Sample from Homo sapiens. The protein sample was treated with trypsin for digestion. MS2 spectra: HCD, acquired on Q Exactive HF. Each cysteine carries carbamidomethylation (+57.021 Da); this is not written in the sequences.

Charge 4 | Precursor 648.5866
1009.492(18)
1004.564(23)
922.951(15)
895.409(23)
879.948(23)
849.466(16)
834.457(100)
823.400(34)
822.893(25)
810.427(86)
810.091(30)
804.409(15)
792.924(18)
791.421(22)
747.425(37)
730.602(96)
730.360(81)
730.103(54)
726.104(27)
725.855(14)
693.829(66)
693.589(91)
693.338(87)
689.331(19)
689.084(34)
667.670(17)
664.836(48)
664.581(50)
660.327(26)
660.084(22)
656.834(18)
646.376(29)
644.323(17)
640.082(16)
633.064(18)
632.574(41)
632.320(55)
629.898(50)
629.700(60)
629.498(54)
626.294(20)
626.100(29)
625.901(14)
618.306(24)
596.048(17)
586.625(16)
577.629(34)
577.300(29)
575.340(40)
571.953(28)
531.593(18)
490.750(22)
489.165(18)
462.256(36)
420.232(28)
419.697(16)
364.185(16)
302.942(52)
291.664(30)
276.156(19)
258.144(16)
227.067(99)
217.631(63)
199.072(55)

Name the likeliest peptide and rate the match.
- YGFREGQGLGKHEQGLSTALSVEK (firm)

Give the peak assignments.
258.144 -> y2-H2O+; 276.156 -> y2+; 419.697 -> b7++; 462.256 -> y4+; 575.340 -> y5+; 586.625 -> b16+++; 644.323 -> prec-NH3++++; 646.376 -> y6+; 656.834 -> b12-H2O++; 730.360 -> b13++; 747.425 -> y7+; 810.091 -> y23+++; 822.893 -> b15++; 823.400 -> b15++ 13C; 834.457 -> y8+; 895.409 -> b8+; 922.951 -> b17++; 1004.564 -> y10+

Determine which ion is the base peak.
That peak, m/z 834.457, is y8+: the last 8 residues (STALSVEK), charge 1+.

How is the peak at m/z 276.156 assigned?
m/z 276.156 is identified as y2+, representing the last 2 residues (EK), charge 1+.

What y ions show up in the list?
y2, y4, y5, y6, y7, y8, y10 and y23.